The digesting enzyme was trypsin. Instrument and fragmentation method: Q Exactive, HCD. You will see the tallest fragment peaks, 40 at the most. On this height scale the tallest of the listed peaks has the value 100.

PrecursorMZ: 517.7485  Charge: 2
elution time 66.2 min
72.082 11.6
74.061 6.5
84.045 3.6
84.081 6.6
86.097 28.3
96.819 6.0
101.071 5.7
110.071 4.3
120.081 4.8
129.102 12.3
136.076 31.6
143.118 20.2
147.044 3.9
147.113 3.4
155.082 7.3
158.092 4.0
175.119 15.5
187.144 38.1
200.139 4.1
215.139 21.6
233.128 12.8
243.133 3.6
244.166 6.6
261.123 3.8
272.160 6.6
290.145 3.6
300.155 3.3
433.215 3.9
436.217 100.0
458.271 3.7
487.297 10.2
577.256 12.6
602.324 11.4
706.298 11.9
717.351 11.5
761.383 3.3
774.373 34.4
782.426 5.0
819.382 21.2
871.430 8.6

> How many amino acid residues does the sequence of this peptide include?
A total of 9 residues.

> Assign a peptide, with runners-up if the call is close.
#1 YPGN[Deamidated]DAIQR, 99%

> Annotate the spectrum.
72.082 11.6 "?"
74.061 6.5 "?"
84.045 3.6 "imm Q-NH3"
84.081 6.6 "?"
86.097 28.3 "imm L/I"
96.819 6.0 "?"
101.071 5.7 "imm Q"
110.071 4.3 "?"
120.081 4.8 "?"
129.102 12.3 "?"
136.076 31.6 "imm Y"
143.118 20.2 "?"
147.044 3.9 "?"
147.113 3.4 "?"
155.082 7.3 "internal PG"
158.092 4.0 "y1-NH3"
175.119 15.5 "y1"
187.144 38.1 "?"
200.139 4.1 "?"
215.139 21.6 "?"
233.128 12.8 "a2"
243.133 3.6 "?"
244.166 6.6 "?"
261.123 3.8 "b2"
272.160 6.6 "?"
290.145 3.6 "?"
300.155 3.3 "internal DAI"
433.215 3.9 "?"
436.217 100.0 "y8++"
458.271 3.7 "?"
487.297 10.2 "y4"
577.256 12.6 "?"
602.324 11.4 "y5"
706.298 11.9 "?"
717.351 11.5 "y6"
761.383 3.3 "?"
774.373 34.4 "y7"
782.426 5.0 "?"
819.382 21.2 "?"
871.430 8.6 "y8"

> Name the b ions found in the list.
b2.